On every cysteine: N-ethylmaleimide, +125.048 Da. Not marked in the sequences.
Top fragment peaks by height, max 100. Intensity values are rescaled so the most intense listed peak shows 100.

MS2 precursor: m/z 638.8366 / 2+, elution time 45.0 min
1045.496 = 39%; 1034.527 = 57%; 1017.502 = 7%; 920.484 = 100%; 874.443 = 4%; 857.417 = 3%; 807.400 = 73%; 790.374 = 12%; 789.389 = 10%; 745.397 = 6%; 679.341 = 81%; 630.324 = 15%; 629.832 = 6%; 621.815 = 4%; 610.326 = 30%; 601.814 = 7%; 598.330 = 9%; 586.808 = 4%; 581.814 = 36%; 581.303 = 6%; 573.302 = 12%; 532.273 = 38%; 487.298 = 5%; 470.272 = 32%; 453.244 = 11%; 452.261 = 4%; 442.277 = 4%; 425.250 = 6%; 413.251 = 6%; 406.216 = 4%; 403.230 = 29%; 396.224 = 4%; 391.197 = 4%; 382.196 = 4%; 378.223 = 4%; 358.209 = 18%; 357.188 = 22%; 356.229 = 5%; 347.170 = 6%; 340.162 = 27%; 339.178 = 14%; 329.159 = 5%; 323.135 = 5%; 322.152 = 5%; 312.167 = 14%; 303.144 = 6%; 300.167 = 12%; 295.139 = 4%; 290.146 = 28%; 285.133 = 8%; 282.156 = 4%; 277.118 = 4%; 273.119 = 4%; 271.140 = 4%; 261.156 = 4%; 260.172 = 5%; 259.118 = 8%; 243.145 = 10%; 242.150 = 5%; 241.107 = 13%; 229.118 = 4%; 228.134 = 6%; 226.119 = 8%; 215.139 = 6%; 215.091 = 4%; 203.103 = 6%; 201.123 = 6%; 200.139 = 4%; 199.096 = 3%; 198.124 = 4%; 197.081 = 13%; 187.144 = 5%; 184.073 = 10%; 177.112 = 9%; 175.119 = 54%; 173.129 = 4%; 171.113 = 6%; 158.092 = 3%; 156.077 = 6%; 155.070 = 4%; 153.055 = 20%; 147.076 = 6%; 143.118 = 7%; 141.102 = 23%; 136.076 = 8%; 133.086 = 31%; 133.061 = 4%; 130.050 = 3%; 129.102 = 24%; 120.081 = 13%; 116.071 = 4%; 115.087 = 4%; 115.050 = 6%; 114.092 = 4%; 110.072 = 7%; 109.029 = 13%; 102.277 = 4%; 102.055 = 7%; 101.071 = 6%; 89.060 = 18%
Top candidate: K(+114.04)NLQFEIDR [high, 99%]
Modified residues: a diglycine remnant of ubiquitin on K1
Elemental formula: C55H89N17O18
Calculated monoisotopic mass: 1275.6571 Da
Precursor mass error: +1.2 ppm
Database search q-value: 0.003
Protein: Paramyosin (unc-15, P10567)
Location: 515-523
Organism: Caenorhabditis elegans
Order taken from the database: none
Fragment annotation: 101.071 immonium Q, 102.055 immonium E, 120.081 immonium F, 158.092 y1-NH3, 175.119 y1, 200.139 NL-CO internal, 201.123 ID-CO internal, 228.134 NL internal, 229.118 ID internal, 242.150 LQ internal, 273.119 y2-NH3, 277.118 FE internal, 290.146 y2, 339.178 b2-H2O, 340.162 b2-NH3, 357.188 b2, 403.230 y3, 442.277 a3, 452.261 b3-H2O, 453.244 b3-NH3, 470.272 b3, 532.273 y4, 581.303 b4-NH3, 598.330 b4, 629.832 precursor-H2O^2, 630.324 precursor-NH3^2, 679.341 y5, 745.397 b5, 789.389 y6-H2O, 790.374 y6-NH3, 807.400 y6, 857.417 b6-NH3, 874.443 b6, 920.484 y7, 1017.502 y8-NH3, 1034.527 y8

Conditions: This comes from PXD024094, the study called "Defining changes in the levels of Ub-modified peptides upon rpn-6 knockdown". In terms of species, the sample is from Caenorhabditis elegans. Study of how proteasome loss changes ubiquitinated peptides in young adult Caenorhabditis elegans. Day-5 adult worms were fed control vector RNAi or rpn-6 RNAi, and diGly-modified peptides were enriched and quantified label-free. Proteolysis: trypsin. Instrument: Q Exactive HF, HCD.